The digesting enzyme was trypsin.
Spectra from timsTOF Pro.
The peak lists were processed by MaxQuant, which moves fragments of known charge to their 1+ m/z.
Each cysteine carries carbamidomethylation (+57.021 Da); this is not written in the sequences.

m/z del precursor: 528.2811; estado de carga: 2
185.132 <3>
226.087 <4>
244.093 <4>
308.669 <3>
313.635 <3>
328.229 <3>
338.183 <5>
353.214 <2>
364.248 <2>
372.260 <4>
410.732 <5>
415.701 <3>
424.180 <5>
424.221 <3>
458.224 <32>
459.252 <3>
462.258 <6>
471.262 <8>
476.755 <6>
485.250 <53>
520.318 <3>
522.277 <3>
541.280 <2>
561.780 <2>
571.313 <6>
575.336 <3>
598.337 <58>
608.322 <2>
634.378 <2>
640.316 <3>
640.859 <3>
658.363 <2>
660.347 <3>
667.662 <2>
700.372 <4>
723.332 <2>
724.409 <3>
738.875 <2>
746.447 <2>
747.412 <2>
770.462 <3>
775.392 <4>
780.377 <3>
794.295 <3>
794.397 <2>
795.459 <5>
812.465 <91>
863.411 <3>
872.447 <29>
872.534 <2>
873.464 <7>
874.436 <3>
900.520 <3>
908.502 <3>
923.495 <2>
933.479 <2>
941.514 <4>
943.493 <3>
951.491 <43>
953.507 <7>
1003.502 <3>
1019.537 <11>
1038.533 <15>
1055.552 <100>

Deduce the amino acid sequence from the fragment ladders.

A neutral mass of 1054.548 Da follows from the precursor at m/z 528.2811 with charge 2+.

With water plus a proton (19.018) as the starting point, the y ladder from the C-terminus reads:
y2 338.183: +319.165 = a gap, perhaps R + Y
y3 485.250: +147.067 = F
y4 598.337: +113.087 = L/I
y? 812.465: +214.128 = a gap, perhaps L/I + T
y? 941.514: +129.049 = E
Remainder from the last y ion to MH+: 114.04 = N

Stepping through the b ions from the N-terminus, beginning from a proton (1.007):
b2 244.093: +243.086 = a gap, perhaps D + Q, or E + N, or G + W
b? 458.224: +214.131 = a gap, perhaps L/I + T
b? 571.313: +113.089 = L/I
Step from the final b ion to the whole peptide (MH+ - H2O): 466.23 = an unassigned stretch

That gives NE{214.131}LF{319.165}; these steps do not settle the rest. I and L are not distinguished.

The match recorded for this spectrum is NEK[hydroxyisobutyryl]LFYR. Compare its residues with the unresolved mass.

K[hydroxyisobutyryl] weighs 214.132, for the gap of 214.131.
YR weighs 319.164, for the gap of 319.165.
Calculated mass 1054.545 Da; observed 1054.548 Da.

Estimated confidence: 0.90
Fragment ions: {"y_2": 338.183, "y_3": 485.250, "y_4": 598.337, "y_5": 812.465, "y_6": 941.514, "y_6²⁺": 471.262, "b_2": 244.093, "b_3": 458.224, "b_4": 571.313, "y_6-H2O": 923.495, "y_6-H2O²⁺": 462.258, "b_2-H2O": 226.087, "b_5-H2O": 700.372, "precursor": 1055.552, "internal LFY": 424.221}